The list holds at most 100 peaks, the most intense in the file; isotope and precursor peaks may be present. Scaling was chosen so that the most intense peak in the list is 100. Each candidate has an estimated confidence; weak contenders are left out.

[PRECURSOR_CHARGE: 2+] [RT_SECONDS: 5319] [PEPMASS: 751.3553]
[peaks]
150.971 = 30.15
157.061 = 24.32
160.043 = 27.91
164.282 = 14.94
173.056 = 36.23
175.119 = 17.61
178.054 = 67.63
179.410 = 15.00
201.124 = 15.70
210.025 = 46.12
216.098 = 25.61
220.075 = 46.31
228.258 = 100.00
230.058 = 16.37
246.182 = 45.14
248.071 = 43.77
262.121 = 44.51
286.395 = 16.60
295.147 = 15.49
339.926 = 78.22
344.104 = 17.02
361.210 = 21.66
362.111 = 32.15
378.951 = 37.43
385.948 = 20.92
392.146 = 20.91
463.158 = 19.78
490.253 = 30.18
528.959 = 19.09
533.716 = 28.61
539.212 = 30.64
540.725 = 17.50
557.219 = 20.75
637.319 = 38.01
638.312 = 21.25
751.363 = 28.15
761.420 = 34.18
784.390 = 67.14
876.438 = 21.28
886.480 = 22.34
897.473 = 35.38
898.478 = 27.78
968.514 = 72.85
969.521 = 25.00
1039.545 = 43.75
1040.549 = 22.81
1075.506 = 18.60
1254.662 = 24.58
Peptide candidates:
1. C[Carbamidomethyl]SNTAAIFFEDVK (firm)
Molecular formula: C66H100N16O22S
Calculated mass: 1500.6919 Da
Intensity explained: 42%
Bonds covered: 10 of 12
Matched peaks:
y(8) 968.514
y(6) 784.390
a(2) 220.075
y(2) 246.182
b(2) 248.071
y(9) 1039.545
y(5) 637.319
y(7) 897.473
b(3) 362.111
int(FFED) 539.212
y(4) 490.253
y(7) M+1 898.478
y(8) M+1 969.521
y(9) M+1 1040.549
y(3) 361.210
int(FED) 392.146
b(4) 463.158
b(3)-H2O 344.104
b(2)-H2O 230.058

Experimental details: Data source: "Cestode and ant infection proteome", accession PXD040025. This one is from Temnothorax nylanderi. Haemolymph in ammonium bicarbonate, reduced (DTT), alkylated (iodoacetamide), LysC/trypsin digested, C18 StageTip; nanoLC 50 cm C18, 90 min gradient, Orbitrap Exploris 480 Top20 DDA with HCD. Protease: trypsin. Fragmentation technique: HCD.